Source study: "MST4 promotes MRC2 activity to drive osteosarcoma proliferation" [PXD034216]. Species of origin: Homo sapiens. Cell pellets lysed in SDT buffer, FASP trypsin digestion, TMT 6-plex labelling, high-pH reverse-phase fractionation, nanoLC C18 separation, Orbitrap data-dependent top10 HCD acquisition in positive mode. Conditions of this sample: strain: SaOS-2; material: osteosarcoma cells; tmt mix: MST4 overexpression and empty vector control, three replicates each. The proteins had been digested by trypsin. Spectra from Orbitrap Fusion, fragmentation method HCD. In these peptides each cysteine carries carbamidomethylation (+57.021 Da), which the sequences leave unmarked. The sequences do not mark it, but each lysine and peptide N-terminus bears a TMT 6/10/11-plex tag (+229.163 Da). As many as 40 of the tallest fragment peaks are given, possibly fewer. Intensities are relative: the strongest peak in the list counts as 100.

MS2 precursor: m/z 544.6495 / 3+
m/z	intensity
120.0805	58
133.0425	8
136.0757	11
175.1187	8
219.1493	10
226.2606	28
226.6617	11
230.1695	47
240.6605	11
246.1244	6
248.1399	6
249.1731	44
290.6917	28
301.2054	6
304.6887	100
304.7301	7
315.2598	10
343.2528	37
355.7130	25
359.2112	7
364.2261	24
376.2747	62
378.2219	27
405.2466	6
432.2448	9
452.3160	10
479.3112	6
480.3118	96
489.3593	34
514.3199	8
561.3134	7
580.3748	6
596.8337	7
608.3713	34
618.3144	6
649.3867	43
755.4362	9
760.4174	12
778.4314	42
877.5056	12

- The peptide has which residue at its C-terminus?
  Lysine, K.

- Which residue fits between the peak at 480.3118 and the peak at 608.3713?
  Peak-to-peak difference 128.0595; matches glutamine (Q), residue mass 128.0586.

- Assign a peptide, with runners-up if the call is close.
  IHQFVECLK, firm

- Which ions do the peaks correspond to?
  304.6887 = b3²⁺, 480.3118 = b2, 376.2747 = y1, 120.0805 = immonium F, 230.1695 = cleaved tag, 649.3867 = y3, 778.4314 = y4, 343.2528 = b1, 489.3593 = y2, 608.3713 = b3, 378.2219 = b4²⁺, 760.4174 = y4-H2O, 877.5056 = y5, 240.6605 = b2²⁺, 315.2598 = a1, 452.3160 = a2, 755.4362 = b4, 133.0425 = immonium C(cam), 580.3748 = a3

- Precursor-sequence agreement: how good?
  The mass error is -0.2 ppm, as the calculated m/z is 544.6496.

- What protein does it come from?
  Monoacylglycerol lipase ABHD6 (ABHD6, Q9BV23), residues 128 to 136.